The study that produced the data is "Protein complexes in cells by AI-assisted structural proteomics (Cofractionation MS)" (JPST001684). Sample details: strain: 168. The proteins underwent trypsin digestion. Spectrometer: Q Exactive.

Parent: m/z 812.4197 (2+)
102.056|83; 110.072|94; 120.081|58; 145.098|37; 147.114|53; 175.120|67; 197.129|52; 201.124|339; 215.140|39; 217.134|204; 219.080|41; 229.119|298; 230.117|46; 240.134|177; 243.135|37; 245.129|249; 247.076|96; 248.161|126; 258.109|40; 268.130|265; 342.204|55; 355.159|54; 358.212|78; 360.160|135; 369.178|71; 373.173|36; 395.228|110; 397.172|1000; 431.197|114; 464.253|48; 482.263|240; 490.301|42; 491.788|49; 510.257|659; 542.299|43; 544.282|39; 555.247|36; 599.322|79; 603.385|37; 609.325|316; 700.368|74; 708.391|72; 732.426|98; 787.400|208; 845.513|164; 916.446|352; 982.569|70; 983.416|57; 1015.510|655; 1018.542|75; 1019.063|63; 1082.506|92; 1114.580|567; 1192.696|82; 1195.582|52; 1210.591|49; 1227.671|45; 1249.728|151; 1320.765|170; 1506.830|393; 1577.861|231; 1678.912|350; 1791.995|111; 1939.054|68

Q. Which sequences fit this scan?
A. [Gln->pyro-Glu]-QGVEIVVESTGFFTK
Estimated confidence: almost certain, 99%
Other candidates: none close

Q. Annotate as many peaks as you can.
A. immonium E = 102.056; immonium F = 120.081; y1 = 147.114; internal VE-CO = 201.124; internal EI-CO = 215.140; internal VE = 229.119; a3 = 240.134; internal EI = 243.135; y2 = 248.161; b3 = 268.130; internal VEI = 342.204; a4 = 369.178; y3 = 395.228; b4 = 397.172; a5 = 482.263; b5 = 510.257; y4 = 542.299; y5 = 599.322; b6 = 609.325; y6 = 700.368; b7 = 708.391; y7 = 787.400; y8 = 916.446; y9 = 1015.510; y10 = 1114.580; y11 = 1227.671

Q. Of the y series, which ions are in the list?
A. y1, y2, y3, y4, y5, y6, y7, y8, y9, y10 and y11.

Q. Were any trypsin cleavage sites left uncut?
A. Zero.